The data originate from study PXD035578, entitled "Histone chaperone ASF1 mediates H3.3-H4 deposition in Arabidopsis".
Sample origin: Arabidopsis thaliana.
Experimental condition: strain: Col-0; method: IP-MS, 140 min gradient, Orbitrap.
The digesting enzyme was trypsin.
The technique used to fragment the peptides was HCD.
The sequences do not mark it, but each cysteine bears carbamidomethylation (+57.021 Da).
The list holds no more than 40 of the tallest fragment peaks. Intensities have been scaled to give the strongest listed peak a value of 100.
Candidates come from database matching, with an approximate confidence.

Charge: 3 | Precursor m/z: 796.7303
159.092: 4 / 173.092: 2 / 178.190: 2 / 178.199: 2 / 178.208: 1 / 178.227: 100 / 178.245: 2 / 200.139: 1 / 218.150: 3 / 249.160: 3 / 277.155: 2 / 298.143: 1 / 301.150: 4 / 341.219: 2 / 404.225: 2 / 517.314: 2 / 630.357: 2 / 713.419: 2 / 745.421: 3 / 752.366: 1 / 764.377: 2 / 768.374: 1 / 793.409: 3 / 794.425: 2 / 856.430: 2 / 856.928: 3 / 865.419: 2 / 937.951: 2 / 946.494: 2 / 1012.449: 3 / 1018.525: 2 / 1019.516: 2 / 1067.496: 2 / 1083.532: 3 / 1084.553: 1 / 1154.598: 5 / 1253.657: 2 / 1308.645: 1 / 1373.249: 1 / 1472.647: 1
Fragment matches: 218.150 is y(2) +AK | 404.225 is y(3) +W | 517.314 is y(4) +I | 946.494 is y(8) | 1154.598 is y(10) +AH | 1253.657 is y(11) +V | 856.430 is y(16)(2+) | 937.951 is y(17)(2+) +Y | 173.092 is b(2) +TA | 301.150 is b(3) +Q | 200.139 is y(2)-H2O | 159.092 is imm(W) | 856.928 is y(16)(2+) isotope
Matches:
1. TAQVNYGASGWVAHQVSDIWAK: very likely, 90%
Bond coverage: 10 of 21 | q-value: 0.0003 | Order not shown by the fragments: T1-A2, V4-N5, G7-W11, A13-H14, Q15-D18, A21-K22